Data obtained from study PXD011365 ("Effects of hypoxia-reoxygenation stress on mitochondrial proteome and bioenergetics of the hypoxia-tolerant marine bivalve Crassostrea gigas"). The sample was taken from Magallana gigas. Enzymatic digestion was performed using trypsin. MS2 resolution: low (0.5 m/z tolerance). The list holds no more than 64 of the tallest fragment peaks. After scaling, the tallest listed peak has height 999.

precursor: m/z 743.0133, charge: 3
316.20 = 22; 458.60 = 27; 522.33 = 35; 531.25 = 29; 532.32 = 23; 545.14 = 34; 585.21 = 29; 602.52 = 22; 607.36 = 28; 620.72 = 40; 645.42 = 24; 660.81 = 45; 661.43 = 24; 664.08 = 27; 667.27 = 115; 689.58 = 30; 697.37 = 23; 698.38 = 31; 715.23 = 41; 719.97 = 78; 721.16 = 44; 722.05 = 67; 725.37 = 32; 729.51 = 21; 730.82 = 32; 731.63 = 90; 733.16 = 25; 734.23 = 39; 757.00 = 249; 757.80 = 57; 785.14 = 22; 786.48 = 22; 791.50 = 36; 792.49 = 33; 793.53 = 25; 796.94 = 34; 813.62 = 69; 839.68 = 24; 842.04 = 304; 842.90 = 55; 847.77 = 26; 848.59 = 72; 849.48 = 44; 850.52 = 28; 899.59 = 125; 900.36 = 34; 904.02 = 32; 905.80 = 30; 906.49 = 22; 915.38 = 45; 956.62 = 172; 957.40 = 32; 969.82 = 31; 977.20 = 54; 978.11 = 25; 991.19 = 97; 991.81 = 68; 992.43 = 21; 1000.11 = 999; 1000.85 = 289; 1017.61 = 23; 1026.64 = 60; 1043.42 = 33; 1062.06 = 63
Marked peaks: [(915.38, "y7"), (1043.42, "y9 +GA"), (757.00, "y14++"), (842.04, "y16++ +GI"), (899.59, "y17++ +D"), (956.62, "y18++ +N"), (1000.11, "y19++ +S"), (667.27, "y19+++"), (316.20, "b3 +DIS"), (545.14, "b5 +ND"), (715.23, "b7 +GI"), (786.48, "b8 +A"), (991.19, "y19-H2O++")]
Leading candidate: DISNDGIADIAVGAPFEDDHR, 99%
Mods: none
Theoretical neutral mass: 2226.0189 Da
Mass error: -0.4 ppm
Matched intensity: 51%
Bond coverage: 8 of 20
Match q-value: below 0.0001
Observed mass: 2226.018 Da